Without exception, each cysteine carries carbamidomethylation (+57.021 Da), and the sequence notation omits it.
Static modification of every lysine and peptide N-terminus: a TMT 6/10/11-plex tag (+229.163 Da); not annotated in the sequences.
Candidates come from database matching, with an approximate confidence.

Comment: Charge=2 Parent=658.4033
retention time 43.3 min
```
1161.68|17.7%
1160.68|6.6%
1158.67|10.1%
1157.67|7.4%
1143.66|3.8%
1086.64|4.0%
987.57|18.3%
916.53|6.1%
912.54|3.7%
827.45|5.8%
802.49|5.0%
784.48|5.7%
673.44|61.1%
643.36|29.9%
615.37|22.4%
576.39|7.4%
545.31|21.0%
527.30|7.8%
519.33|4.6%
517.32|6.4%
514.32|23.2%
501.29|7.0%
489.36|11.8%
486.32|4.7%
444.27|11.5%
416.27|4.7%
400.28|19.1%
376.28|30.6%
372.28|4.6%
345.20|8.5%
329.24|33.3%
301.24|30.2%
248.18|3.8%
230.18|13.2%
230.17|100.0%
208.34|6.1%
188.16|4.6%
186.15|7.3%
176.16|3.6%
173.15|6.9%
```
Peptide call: VANEPSLK, 0.99
PTMs: only the fixed ones | Bond coverage: 7 of 7 | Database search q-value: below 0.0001 | Measured neutral mass: 1314.792 Da
Ion assignments: 230.17 = whole tag; 301.24 = a1; 329.24 = b1; 372.28 = a2; 376.28 = y1; 400.28 = b2; 486.32 = a3; 489.36 = y2; 514.32 = b3; 576.39 = y3; 615.37 = a4; 643.36 = b4; 673.44 = y4; 784.48 = y5-H2O; 802.49 = y5; 827.45 = b6; 916.53 = y6; 987.57 = y7

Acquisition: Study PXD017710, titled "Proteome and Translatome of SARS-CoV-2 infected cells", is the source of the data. The sample originates from Homo sapiens. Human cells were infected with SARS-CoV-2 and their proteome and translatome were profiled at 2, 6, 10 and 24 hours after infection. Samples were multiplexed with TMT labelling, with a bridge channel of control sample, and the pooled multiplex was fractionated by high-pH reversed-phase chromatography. The peptides come from proteins digested with trypsin. Instrument: Q Exactive HF (fragmentation by HCD).